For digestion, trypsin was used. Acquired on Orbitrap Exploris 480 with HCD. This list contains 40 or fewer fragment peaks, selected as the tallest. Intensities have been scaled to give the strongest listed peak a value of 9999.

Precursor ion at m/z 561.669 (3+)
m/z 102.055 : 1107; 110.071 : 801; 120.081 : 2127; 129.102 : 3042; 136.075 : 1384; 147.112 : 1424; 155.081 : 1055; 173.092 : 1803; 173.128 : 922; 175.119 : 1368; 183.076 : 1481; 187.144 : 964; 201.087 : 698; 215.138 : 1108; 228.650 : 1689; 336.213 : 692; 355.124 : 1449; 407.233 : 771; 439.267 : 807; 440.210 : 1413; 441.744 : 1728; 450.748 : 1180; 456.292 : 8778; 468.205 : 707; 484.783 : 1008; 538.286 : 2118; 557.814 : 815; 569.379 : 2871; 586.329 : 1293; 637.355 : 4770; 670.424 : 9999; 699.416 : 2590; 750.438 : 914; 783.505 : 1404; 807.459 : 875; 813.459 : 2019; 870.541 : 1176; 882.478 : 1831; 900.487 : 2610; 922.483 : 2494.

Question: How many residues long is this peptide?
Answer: The peptide has 16 residues.

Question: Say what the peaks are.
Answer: y1 +R 175.119 | y4 +PAL 456.292 | y4^2 228.650 | y5 +L 569.379 | y6 +T 670.424 | y7 +L 783.505 | y8 +S 870.541 | b6 586.329 | b7 +L 699.416 | b8 +N 813.459 | b8^2 407.233 | b9 +S 900.487 | b9^2 450.748 | b11^2 +LT 557.814 | y4-NH3 439.267 | b9-H2O 882.478 | b9-H2O^2 441.744 | int(TL-CO) 187.144 | int(TL) 215.138

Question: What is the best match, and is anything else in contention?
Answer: AGRISTLNSLTLPALR
Confidence: firm
Also possible: n/a
Probably mixed in: EADGIVDYLK, 2+, precursor 561.79. Ions: y1 147.112 | b2 201.087 | y4 538.286 | y5 637.355 | y6 750.438 | y7 807.459 | y8 922.483